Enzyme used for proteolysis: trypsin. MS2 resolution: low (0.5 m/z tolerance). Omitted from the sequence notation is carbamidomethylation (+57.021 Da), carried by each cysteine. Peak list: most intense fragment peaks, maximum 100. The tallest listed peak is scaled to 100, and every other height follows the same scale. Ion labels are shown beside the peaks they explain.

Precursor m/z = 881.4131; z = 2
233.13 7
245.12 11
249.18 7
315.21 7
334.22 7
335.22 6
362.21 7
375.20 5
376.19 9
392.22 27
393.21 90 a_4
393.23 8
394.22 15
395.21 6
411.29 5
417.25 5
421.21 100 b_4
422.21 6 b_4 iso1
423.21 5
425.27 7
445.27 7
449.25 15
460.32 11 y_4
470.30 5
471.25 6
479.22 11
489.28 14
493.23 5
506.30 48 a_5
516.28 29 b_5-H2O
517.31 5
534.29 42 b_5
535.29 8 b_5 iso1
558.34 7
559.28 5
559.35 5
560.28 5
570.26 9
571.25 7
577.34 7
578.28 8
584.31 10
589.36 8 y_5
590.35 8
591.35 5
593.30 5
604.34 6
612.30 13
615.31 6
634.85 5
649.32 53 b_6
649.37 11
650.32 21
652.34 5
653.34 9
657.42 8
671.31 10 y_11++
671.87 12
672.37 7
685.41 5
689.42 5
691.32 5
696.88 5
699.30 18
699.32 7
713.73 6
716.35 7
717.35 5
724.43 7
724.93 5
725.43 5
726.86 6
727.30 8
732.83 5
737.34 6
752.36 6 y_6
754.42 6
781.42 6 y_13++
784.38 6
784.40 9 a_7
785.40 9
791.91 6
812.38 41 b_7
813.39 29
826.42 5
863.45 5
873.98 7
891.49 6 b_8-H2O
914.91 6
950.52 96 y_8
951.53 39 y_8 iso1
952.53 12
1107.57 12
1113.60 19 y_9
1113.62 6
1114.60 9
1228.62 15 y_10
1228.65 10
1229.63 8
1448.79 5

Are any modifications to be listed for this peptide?
Negative.

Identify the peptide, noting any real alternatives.
AEGYIDYPTYEEALK [99%]

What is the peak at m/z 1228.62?
The peak at m/z 1228.62 is the ion y_10, which here means the last 10 residues (DYPTYEEALK), charge 1+.